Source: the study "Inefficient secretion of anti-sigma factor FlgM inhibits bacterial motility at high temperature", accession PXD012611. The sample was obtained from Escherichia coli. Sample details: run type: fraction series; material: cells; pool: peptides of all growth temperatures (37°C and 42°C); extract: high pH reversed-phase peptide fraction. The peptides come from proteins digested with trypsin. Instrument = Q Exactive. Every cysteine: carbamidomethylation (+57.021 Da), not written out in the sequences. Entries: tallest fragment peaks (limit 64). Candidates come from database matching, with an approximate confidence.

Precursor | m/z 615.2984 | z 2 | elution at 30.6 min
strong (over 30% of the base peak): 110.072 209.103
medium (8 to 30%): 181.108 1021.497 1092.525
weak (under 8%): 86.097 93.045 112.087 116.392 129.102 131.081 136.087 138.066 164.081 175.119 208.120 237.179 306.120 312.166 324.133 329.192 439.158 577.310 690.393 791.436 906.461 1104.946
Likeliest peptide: HAYQLHWM(ox)K
Confidence: highly likely, 85%
Other candidates: anything else (less likely, 15%)
Modified residues: oxidation on M8
Formula: C57H80N16O13S
Monoisotopic mass: 1228.5811 Da
Precursor error: +0.9 ppm
Intensity explained: 82%
Order not shown by the fragments: Y3-K9
What each peak is: 1021.497 is y7; 1092.525 is y8; 209.103 is b2; 129.102 is y1-H2O; 181.108 is a2; 86.097 is imm L/I; 110.072 is imm H